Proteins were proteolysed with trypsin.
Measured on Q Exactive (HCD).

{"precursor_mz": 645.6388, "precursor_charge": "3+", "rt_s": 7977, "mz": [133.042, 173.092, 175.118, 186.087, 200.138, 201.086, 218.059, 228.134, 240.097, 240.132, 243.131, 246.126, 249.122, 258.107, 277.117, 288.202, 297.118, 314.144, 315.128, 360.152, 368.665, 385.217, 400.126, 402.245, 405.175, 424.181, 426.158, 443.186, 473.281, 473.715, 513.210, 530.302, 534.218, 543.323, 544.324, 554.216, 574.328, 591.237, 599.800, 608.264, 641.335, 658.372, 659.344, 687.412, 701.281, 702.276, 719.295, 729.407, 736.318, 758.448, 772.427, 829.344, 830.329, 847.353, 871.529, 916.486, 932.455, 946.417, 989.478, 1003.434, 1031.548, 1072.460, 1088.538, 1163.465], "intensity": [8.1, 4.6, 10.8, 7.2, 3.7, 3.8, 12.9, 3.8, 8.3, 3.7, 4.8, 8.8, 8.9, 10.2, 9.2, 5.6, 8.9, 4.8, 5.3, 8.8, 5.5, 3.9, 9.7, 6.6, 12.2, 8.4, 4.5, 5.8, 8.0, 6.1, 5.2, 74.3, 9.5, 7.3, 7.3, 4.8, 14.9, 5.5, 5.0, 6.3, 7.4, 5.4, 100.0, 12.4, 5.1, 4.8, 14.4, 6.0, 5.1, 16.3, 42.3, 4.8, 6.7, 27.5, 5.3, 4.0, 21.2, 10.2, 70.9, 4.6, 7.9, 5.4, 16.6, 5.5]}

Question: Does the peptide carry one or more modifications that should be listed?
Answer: Yes, modified as follows: carbamidomethylation on C10.

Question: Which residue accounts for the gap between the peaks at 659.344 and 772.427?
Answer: The gap comes to 113.083. The residue that fits is leucine or isoleucine (L/I), residue mass 113.084.

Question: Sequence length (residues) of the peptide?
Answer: The peptide has 17 residues.

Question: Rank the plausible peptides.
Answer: FEQEGQQVGC[Carbamidomethyl]IEGANLR
How sure: 0.99

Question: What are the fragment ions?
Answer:
- immonium C(cam), 133.042
- y1, 175.118
- int. GQ, 186.087
- int. QV-CO, 200.138
- int. GC[Carbamidomethyl], 218.059
- int. QV, 228.134
- int. EQ-H2O, 240.097
- int. IE, 243.131
- a2, 249.122
- int. EQ, 258.107
- b2, 277.117
- y2, 288.202
- int. QEG-H2O, 297.118
- int. GQQ, 314.144
- int. QEG, 315.128
- y3-NH3, 385.217
- y3, 402.245
- b3, 405.175
- int. QEGQ, 443.186
- y4, 473.281
- y5, 530.302
- b4, 534.218
- b5, 591.237
- y11-H2O^2, 599.800
- y6-H2O, 641.335
- y6, 659.344
- b6-H2O, 701.281
- b6-NH3, 702.276
- b6, 719.295
- y7, 772.427
- b7-H2O, 829.344
- b7-NH3, 830.329
- b7, 847.353
- y8, 932.455
- b8, 946.417
- y9, 989.478
- b9, 1003.434
- y10, 1088.538
- b10, 1163.465